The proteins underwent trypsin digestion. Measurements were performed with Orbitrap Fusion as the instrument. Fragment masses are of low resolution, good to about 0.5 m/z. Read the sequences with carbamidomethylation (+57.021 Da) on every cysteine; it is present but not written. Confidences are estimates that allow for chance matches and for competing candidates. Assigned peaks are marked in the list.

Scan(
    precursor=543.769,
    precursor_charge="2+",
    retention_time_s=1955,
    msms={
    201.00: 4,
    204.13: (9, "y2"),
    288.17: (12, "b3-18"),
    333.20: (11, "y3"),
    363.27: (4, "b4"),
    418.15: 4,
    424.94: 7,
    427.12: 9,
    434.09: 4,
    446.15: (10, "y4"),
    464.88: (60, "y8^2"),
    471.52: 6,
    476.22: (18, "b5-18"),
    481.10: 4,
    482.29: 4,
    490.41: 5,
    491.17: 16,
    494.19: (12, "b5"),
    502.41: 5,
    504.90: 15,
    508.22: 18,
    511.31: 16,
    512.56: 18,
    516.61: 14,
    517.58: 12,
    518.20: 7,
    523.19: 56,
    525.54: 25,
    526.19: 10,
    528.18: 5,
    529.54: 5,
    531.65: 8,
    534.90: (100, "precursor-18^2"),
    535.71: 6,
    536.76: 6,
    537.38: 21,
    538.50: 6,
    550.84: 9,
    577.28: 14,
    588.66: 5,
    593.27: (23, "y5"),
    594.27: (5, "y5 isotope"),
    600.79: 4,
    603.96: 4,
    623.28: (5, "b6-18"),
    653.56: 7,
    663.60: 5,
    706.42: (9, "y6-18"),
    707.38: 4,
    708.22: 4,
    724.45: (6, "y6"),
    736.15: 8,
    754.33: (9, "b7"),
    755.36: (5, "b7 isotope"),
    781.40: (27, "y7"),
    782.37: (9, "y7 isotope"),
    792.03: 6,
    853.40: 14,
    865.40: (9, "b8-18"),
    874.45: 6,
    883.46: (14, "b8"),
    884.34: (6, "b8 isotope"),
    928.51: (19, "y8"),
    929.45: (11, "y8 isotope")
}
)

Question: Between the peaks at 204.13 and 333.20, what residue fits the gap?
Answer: For a gap of 129.07, the match is glutamate (E), with residue mass 129.04.

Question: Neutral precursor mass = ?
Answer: The neutral mass is 1085.523 Da, from (m/z − 1.00728) × 2.

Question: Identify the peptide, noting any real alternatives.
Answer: GTFGMFLEGK (confidence 0.99)